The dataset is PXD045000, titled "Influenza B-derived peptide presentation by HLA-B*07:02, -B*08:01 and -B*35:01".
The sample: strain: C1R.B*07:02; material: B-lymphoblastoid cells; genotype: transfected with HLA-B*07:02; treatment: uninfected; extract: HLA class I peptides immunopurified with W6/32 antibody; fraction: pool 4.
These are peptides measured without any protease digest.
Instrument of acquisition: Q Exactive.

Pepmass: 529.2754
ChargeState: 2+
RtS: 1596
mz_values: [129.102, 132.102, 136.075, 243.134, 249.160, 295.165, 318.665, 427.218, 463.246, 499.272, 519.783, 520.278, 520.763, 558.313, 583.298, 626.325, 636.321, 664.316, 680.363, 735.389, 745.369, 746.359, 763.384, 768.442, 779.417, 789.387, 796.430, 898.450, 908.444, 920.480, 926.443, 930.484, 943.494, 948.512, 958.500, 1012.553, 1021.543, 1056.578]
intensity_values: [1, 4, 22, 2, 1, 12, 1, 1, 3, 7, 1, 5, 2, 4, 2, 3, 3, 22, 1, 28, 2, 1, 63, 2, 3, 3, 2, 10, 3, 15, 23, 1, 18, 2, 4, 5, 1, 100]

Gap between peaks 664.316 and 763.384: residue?
With a residue mass of 99.068, valine (V) matches the gap of 99.068.

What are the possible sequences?
HPRDSAVYI
Probability correct: 99%
Other possibilities: none in contention

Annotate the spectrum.
- 132.10: y1
- 136.08: imm(Y)
- 295.17: y2
- 520.76: parent-17^2
- 626.33: internal PRDSAV
- 636.32: a6
- 664.32: b6
- 735.39: a7
- 745.37: b7-18
- 746.36: b7-17
- 763.38: b7
- 898.45: a8
- 908.44: b8-18
- 920.48: y8
- 926.44: b8

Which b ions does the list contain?
b6, b7 and b8.

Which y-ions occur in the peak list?
y1, y2 and y8.

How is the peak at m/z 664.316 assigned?
The signal at m/z 664.316 corresponds to b6, namely the first 6 residues (HPRDSA), charge 1+.

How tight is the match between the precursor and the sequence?
Against the calculated m/z of 529.2749, the error is +0.9 ppm.